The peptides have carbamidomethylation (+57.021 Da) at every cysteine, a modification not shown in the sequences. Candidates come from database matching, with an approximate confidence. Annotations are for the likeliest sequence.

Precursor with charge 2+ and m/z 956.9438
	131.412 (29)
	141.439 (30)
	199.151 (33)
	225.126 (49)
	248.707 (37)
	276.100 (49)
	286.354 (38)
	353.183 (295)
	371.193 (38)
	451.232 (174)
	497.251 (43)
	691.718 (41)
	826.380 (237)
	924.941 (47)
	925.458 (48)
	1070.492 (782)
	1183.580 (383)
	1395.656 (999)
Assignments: y3 +FER = 451.232 | y6 +PYD = 826.380 | y8 +PF = 1070.492 | y9 +L = 1183.580 | y11 +PD = 1395.656 | b3 +ELQ = 371.193 | b2-H2O = 225.126 | b3-H2O = 353.183 | precursor-CH4SO(2+) = 924.941 | int(QM(+15.99)) = 276.100
Peptide candidates:
#1 ELQM(+15.99)PDLPFPYDFER [0.90]
Elemental formula: C88H125N19O27S | Monoisotopic mass: 1911.8713 Da | Precursor mass error: +0.9 ppm | Explained intensity: 91% | Precursor neutral mass: 1911.873 Da

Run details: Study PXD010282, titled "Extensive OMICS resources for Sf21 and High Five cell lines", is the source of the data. Species listed for the study: Spodoptera frugiperda and Trichoplusia ni. Sample conditions: strain: High Five; material: cells; extract: tryptic peptides, high pH reversed-phase prefractionated; method: MaxQuant Andromeda peak list, HCD FTMS. The digest was prepared with trypsin. Note that fragments of known charge are reported as if singly charged.